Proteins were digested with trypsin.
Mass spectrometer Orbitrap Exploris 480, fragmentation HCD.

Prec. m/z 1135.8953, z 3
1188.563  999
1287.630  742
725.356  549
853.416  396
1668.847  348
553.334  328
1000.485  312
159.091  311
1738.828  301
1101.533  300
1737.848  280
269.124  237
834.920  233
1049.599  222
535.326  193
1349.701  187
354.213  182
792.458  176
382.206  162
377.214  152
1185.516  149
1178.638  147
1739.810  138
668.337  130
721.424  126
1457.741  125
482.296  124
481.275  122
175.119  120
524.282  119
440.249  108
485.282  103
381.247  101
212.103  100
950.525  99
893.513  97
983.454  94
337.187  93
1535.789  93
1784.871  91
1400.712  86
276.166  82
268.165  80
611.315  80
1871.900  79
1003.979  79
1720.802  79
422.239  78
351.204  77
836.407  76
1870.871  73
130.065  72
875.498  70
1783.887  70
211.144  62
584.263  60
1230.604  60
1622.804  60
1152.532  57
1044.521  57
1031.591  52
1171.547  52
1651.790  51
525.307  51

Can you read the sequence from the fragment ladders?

Precursor m/z 1135.8953 at 3+ works out to 3404.664 Da neutral mass.

y fragments, read from the C-terminus, starting with one water and one proton (19.018):
y1 175.119: +156.101 = R
y2 276.166: +101.047 = T
y3 377.214: +101.048 = T
y4 524.282: +147.068 = F
y5 611.315: +87.033 = S
y6 668.337: +57.022 = G
y7 725.356: +57.019 = G
y8 853.416: +128.060 = Q
y9 1000.485: +147.069 = F
y10 1101.533: +101.048 = T
y11 1188.563: +87.030 = S
y12 1287.630: +99.067 = V
y13 1400.712: +113.082 = L/I
y14 1457.741: +57.029 = G
y16 1668.847: +211.106 = a gap that may be N + P (this step gives no order)
Gap between the last y ion and the whole peptide (MH+): 1736.82 = residues left unassigned

Reading from the N-terminal end, the b series starts at a proton (1.007):
b2 211.144: +210.137 = a gap that may be L/I + P (this step gives no order)
b4 381.247: +170.103 = a gap that may be A + V, or G + L/I (this step gives no order)
b5 482.296: +101.049 = T
b6 553.334: +71.038 = A
b8 721.424: +168.090 = a gap that may be A + P (this step gives no order)
b9 792.458: +71.034 = A
b10 893.513: +101.055 = T
b11 950.525: +57.012 = G
b12 1049.599: +99.074 = V
b13 1178.638: +129.039 = E
b15 1349.701: +171.063 = a gap that may be G + N (this step gives no order)
b16 1535.789: +186.088 = W
b17 1622.804: +87.015 = S
b18 1737.848: +115.044 = D

What the steps support is [210.137 Da][170.103 Da]TA[168.090 Da]ATGVE[171.063 Da]WSD[211.106 Da]GLVSTFQGGSFTTR; they leave the rest open. I and L are not distinguished.

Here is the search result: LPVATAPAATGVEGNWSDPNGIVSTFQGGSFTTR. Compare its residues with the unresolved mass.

210.137: LP, 210.137 by calculation
170.103: VA, 170.106 by calculation
168.090: PA, 168.090 by calculation
171.063: GN, 171.064 by calculation
211.106: PN, 211.096 by calculation
Total: 3404.664 Da calculated, 3404.664 Da from the precursor.

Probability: 99%
Peak identities:
175.119  y1 +R
276.166  y2 +T
377.214  y3 +T
524.282  y4 +F
611.315  y5 +S
668.337  y6 +G
725.356  y7 +G
853.416  y8 +Q
1000.485  y9 +F
1101.533  y10 +T
1188.563  y11 +S
1287.630  y12 +V
1400.712  y13 +I
1457.741  y14 +G
1668.847  y16 +PN
834.920  y16^2
211.144  b2 +LP
381.247  b4 +VA
482.296  b5 +T
553.334  b6 +A
721.424  b8 +PA
792.458  b9 +A
893.513  b10 +T
950.525  b11 +G
1049.599  b12 +V
1178.638  b13 +E
1349.701  b15 +GN
1535.789  b16 +W
1622.804  b17 +S
1737.848  b18 +D
983.454  y9-NH3
1171.547  y11-NH3
1651.790  y16-NH3
535.326  b6-H2O
875.498  b10-H2O
1031.591  b12-H2O
1720.802  b18-NH3
212.103  int. PN
268.165  int. PVA
269.124  int. PNG
382.206  int. PNGI
440.249  int. PVATA
481.275  int. PNGIV
159.091  Imm-W